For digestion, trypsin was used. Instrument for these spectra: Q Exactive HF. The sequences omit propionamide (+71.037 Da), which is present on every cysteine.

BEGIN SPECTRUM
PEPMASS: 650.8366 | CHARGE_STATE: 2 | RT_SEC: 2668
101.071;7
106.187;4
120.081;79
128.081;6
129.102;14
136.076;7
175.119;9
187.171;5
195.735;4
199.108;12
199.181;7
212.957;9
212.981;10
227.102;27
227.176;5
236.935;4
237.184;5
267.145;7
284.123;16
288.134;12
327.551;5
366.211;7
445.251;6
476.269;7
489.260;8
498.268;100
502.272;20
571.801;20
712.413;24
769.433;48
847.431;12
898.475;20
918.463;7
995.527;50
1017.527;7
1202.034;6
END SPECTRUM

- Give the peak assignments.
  {"175.119": "y1", "445.251": "y4", "502.272": "y5", "712.413": "y7", "769.433": "y8", "898.475": "y9", "995.527": "y10", "498.268": "y10^2", "571.801": "y11^2", "288.134": "b3-H2O", "199.108": "internal PQ[+0.9840]-CO", "227.102": "internal PQ[+0.9840]", "284.123": "internal PQ[+0.9840]G", "120.081": "imm(F)"}

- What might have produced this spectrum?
  1. ASFPQ[+0.9840]GPIGGVNR, firm

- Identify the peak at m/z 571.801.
  The peak at m/z 571.801 is the ion y11^2, which here means the last 11 residues (FPQGPIGGVNR), charge 2+.

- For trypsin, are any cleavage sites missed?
  Count: 0.

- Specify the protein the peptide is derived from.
  Acyl-protein thioesterase 1 (LYPLA1, Q3MHR0), residues 150 to 162.